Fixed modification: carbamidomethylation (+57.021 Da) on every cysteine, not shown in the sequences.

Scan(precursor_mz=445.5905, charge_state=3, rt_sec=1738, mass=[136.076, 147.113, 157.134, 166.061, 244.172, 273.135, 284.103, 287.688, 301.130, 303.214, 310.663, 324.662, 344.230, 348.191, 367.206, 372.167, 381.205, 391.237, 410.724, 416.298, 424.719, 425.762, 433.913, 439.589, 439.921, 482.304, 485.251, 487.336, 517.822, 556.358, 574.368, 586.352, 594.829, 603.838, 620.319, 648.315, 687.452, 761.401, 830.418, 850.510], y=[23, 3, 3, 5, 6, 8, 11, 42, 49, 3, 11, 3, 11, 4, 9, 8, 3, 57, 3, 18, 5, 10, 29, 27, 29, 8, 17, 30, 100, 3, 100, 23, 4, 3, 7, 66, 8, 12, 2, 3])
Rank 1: YHALYISALRK (99%)
Chemical formula: C63H99N17O15
Calculated monoisotopic mass: 1333.7507 Da
Precursor mass error: -0.7 ppm
Matched intensity: 90%
Cleavages seen: 10 of 10
Stretches of unproven order: none
Fragment matches: [(147.113, "y_1"), (303.214, "y_2"), (416.298, "y_3"), (487.336, "y_4"), (244.172, "y_4(2+)"), (574.368, "y_5"), (287.688, "y_5(2+)"), (687.452, "y_6"), (344.230, "y_6(2+)"), (850.510, "y_7"), (425.762, "y_7(2+)"), (482.304, "y_8(2+)"), (517.822, "y_9(2+)"), (586.352, "y_10(2+)"), (391.237, "y_10(3+)"), (301.130, "b_2"), (372.167, "b_3"), (485.251, "b_4"), (648.315, "b_5"), (324.662, "b_5(2+)"), (761.401, "b_6"), (381.205, "b_6(2+)"), (424.719, "b_7(2+)"), (594.829, "b_10(2+)"), (556.358, "y_5-H2O"), (830.418, "b_7-H2O"), (273.135, "a_2"), (620.319, "a_5"), (439.589, "prec-H2O(3+)"), (348.191, "internal ALY"), (136.076, "imm Y"), (439.921, "prec-H2O(3+) M+1")]

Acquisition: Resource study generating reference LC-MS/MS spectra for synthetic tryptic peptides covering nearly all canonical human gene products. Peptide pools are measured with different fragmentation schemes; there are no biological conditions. Sample details: run type: standard. Frag. method: HCD. No biological sample was used; the peptides were synthesised.